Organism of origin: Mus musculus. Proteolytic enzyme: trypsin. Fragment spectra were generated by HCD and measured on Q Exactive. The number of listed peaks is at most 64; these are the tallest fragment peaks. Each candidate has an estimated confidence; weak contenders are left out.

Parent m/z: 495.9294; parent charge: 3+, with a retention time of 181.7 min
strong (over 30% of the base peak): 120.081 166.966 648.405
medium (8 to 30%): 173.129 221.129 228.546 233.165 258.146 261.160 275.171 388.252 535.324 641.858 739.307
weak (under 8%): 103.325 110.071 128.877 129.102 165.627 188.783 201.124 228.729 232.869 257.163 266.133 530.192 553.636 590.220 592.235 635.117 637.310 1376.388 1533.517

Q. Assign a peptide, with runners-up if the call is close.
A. TFNDNFVLFLQK
Posterior probability: 0.99

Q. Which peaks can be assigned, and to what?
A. F immonium at 120.08, y1-H2O+ at 129.10, a2+ at 221.13, int(LF-CO) at 233.17, y2-H2O+ at 257.16, y2-NH3+ at 258.15, int(LF) at 261.16, y2+ at 275.17, y3+ at 388.25, y4+ at 535.32, b5+ at 592.24, y5+ at 648.41, b6+ at 739.31

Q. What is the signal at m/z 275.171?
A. m/z 275.171 = y2+; the last 2 residues (QK), charge 1+.

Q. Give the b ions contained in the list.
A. b5 and b6.

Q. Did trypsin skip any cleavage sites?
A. Missed sites: 0.